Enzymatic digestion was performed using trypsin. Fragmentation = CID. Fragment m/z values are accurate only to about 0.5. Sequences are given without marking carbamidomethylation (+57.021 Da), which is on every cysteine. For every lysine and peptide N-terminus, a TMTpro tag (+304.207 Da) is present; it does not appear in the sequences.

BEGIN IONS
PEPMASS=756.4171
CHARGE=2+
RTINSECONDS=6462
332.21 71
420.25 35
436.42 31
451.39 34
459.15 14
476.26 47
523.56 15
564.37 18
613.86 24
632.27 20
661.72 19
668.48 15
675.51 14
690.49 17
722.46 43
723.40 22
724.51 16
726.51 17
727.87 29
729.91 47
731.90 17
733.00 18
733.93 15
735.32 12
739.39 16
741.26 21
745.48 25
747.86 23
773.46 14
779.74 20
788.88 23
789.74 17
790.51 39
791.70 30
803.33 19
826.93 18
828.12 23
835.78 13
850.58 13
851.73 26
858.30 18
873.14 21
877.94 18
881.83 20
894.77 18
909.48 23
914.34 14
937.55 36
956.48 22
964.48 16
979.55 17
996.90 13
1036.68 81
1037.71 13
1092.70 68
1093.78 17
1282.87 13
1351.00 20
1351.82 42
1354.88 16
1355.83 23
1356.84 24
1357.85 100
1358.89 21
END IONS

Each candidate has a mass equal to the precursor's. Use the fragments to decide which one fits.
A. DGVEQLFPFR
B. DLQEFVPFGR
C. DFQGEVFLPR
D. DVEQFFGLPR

Answer: B

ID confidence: 99%
Marked peaks:
420.25 → b1
476.26 → y4
722.46 → y6
723.40 → y6 iso1
773.46 → b4-NH3
790.51 → b4
851.73 → y7
937.55 → b5
979.55 → y8
1036.68 → b6
1037.71 → b6 iso1
1092.70 → y9
1093.78 → y9 iso1